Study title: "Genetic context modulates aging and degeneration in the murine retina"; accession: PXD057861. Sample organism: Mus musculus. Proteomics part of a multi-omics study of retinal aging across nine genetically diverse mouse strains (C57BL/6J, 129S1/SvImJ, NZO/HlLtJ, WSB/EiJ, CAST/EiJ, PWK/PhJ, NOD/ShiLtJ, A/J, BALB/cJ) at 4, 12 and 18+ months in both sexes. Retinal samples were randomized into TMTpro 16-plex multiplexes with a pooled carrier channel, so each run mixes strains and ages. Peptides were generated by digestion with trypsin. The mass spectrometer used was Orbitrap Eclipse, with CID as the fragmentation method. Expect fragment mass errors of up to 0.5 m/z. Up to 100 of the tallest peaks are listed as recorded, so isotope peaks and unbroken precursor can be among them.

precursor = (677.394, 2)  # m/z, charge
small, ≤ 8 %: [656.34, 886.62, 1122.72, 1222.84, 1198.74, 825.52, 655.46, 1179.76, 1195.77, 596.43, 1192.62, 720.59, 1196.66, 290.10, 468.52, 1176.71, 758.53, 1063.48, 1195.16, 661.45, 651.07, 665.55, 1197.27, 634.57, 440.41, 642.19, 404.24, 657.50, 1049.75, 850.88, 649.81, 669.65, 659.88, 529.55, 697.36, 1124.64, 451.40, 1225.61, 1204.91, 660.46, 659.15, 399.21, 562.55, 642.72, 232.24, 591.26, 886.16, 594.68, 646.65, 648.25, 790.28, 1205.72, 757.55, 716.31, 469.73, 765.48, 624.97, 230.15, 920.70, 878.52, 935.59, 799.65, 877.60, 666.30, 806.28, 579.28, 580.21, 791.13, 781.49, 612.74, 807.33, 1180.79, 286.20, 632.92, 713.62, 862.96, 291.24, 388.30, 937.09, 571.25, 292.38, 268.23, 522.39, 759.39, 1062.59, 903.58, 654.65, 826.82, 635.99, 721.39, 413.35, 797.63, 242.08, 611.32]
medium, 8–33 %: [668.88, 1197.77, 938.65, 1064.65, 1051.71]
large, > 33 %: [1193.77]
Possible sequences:
1. (+304.21)-YQTQLIQR (confident)
Modifications: a TMTpro tag on the N-terminus
Elemental formula: C54[13C]7H101N15[15N]2O17
Theoretical neutral mass: 1352.7737 Da
Backbone bonds with an ion: 6 of 7
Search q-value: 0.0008
Protein match: Cytoplasmic dynein 1 heavy chain 1 (Dync1h1, Q9JHU4)
Residues: 602-609
Neutral mass: 1352.773 Da
Order not fixed by the main ion series: T3-Q4
Peak labels: 938.65 is b5+ | 1051.71 is b6+ | 886.62 is y7+ | 825.52 is b4+ | 1179.76 is b7+ | 596.43 is b2+ | 758.53 is y6+ | 440.41 is a1+ | 529.55 is y4+ | 1180.79 is b7+ iso1 | 759.39 is y6+ iso1